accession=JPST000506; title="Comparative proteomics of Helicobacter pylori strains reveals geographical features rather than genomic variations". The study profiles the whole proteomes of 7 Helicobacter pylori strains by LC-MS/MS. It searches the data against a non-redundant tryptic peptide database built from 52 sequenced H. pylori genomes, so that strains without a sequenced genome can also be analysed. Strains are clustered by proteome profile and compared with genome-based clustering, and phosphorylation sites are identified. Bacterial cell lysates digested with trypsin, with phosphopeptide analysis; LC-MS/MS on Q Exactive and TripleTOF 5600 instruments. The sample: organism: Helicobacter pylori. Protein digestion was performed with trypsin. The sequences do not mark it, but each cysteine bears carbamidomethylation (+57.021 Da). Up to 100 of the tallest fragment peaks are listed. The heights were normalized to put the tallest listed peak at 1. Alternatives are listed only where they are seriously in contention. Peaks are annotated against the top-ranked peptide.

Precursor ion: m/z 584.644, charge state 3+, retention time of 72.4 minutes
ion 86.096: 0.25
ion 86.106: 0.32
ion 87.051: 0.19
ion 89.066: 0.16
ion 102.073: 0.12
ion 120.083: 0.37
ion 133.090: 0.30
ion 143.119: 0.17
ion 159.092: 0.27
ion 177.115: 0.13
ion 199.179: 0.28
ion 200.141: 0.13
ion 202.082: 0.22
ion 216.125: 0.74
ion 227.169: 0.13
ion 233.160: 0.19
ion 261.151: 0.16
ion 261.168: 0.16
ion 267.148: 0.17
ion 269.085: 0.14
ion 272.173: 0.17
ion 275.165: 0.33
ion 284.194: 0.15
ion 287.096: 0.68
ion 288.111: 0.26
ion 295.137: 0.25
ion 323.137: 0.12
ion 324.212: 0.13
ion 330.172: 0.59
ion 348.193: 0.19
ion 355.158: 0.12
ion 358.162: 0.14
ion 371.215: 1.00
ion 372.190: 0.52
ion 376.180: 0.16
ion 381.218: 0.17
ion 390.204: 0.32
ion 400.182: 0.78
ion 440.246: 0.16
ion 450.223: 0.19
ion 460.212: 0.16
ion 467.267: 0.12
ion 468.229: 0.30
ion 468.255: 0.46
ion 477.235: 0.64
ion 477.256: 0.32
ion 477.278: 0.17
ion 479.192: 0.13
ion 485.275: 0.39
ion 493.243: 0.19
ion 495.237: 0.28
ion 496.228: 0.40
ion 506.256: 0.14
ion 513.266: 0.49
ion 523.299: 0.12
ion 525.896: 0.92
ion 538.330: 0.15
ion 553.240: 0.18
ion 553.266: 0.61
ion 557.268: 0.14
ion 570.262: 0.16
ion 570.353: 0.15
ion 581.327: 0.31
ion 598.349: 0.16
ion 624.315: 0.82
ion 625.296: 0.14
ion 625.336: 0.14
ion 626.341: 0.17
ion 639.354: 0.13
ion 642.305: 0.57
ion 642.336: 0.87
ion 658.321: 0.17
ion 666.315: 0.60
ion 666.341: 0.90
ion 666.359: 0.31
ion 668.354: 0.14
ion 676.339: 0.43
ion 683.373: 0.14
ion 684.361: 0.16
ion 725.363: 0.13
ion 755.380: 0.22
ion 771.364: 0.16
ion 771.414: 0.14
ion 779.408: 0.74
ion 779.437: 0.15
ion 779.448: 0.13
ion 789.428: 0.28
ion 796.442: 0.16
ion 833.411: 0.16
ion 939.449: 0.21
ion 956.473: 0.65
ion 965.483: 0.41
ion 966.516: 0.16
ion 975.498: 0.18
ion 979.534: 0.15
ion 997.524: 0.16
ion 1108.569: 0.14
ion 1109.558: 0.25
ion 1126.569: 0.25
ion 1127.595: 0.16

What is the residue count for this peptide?
Residues: 16.

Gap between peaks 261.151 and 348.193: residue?
The observed gap, 87.042, agrees with the residue mass of serine (S), 87.032.

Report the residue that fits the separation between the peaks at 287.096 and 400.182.
The gap is 113.086, which matches leucine or isoleucine (L/I), residue mass 113.084.

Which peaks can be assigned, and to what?
y2+ = 261.151; y3+ = 348.193; y5+ = 642.336; y8+ = 956.473; y10+ = 1126.569; b3+ = 287.096; b4+ = 400.182; b5+ = 513.266; b6+ = 626.341; b7+ = 683.373; b8+ = 796.442; b10+ = 997.524; y3-H2O+ = 330.172; y4-H2O+ = 477.235; y5-H2O+ = 624.315; y5-NH3+ = 625.296; y8-NH3+ = 939.449; y10-H2O+ = 1108.569; y10-NH3+ = 1109.558; y12-NH3++ = 668.354; b3-H2O+ = 269.085; b5-NH3+ = 496.228; b7-NH3+ = 666.341; b8-NH3+ = 779.437; b10-H2O+ = 979.534; a6+ = 598.349; int IIG = 284.194; immonium L/I = 86.096; immonium F = 120.083

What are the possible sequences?
DGNLIIGLSNIFFSNK
Estimated confidence: 0.99

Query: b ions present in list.
b3, b4, b5, b6, b7, b8 and b10.

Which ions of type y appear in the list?
y2, y3, y5, y8 and y10.

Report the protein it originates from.
Protein disulfide-isomerase DsbK (dsbK, A0A2T6PAP8, Helicobacter pylori), residues 82 to 97 (shared; other genes: 6).

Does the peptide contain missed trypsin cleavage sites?
Count: 0.